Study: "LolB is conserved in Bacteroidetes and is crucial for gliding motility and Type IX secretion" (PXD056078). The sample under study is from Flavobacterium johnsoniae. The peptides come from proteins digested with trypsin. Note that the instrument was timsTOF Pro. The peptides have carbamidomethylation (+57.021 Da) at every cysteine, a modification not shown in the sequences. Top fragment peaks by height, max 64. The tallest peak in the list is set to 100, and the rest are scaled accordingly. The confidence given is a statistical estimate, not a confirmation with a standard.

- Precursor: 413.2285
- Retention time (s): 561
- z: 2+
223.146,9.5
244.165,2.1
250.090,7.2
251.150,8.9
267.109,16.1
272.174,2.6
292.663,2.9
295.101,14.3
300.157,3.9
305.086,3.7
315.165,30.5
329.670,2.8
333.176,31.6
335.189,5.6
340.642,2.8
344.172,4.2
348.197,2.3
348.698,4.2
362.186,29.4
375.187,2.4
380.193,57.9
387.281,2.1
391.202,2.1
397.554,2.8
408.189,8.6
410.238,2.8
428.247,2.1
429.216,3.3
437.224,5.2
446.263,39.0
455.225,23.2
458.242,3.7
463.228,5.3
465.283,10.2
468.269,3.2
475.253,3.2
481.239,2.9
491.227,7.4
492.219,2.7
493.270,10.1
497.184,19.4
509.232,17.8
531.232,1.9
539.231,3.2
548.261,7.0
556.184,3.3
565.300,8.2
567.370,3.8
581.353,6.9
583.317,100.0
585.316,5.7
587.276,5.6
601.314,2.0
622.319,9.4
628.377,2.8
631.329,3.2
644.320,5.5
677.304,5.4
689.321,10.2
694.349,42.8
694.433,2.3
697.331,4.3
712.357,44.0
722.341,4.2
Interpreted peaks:
y(3): 333.176
y(4): 446.263
y(5): 583.317
y(6): 712.357
b(3): 380.193
b(4): 493.270
b(5): 622.319
y(3)-H2O: 315.165
y(4)-H2O: 428.247
y(5)-H2O: 565.300
y(6)-H2O: 694.349
b(3)-H2O: 362.186
a(4): 465.283
int. HI: 251.150
int. EH: 267.109
int. IEG: 300.157
int. EHIE: 509.232
Peptide call: LEHIEGK
Confidence in the match: secure, 99%
Other candidates: none
Modified residues: none
Monoisotopic mass: 824.4392 Da
Bond coverage: 5 of 6
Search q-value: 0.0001
Measured neutral mass: 824.442 Da
Order not shown by the fragments: G6-K7